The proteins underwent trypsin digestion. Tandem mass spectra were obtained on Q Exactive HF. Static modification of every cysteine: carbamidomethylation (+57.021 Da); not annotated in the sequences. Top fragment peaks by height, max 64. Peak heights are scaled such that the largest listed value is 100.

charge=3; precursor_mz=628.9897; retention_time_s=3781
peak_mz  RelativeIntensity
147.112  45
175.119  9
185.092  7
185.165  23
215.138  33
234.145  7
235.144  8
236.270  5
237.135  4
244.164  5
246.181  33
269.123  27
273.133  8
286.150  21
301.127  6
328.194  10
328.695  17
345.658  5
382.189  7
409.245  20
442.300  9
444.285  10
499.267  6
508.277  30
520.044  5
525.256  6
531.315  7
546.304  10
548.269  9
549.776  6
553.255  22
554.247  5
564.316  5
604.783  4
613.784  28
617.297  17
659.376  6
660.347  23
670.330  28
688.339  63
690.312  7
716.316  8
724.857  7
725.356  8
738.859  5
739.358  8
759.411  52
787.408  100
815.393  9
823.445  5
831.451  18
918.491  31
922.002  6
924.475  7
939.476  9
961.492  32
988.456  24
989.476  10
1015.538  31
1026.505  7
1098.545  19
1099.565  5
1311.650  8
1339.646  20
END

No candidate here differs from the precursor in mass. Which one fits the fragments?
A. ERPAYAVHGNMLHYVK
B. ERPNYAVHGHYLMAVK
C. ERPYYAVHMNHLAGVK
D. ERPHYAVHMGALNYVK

Choice A (ERPAYAVHGNMLHYVK).

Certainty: 0.98
Fragment annotation:
m/z 147.112: y1
m/z 237.135: int. VH
m/z 246.181: y2
m/z 269.123: b2-NH3
m/z 273.133: int. HY-CO
m/z 286.150: b2
m/z 301.127: int. HY
m/z 382.189: int. MLH
m/z 409.245: y3
m/z 546.304: y4
m/z 548.269: b10²⁺
m/z 549.776: y9²⁺
m/z 604.783: b11-H2O²⁺
m/z 613.784: b11²⁺
m/z 617.297: b5
m/z 659.376: y5
m/z 660.347: a6
m/z 670.330: b12²⁺
m/z 688.339: b6
m/z 738.859: b13²⁺
m/z 739.358: b13²⁺ iso1
m/z 759.411: a7
m/z 787.408: b7
m/z 924.475: b8
m/z 961.492: y8
m/z 1098.545: y9
m/z 1339.646: b12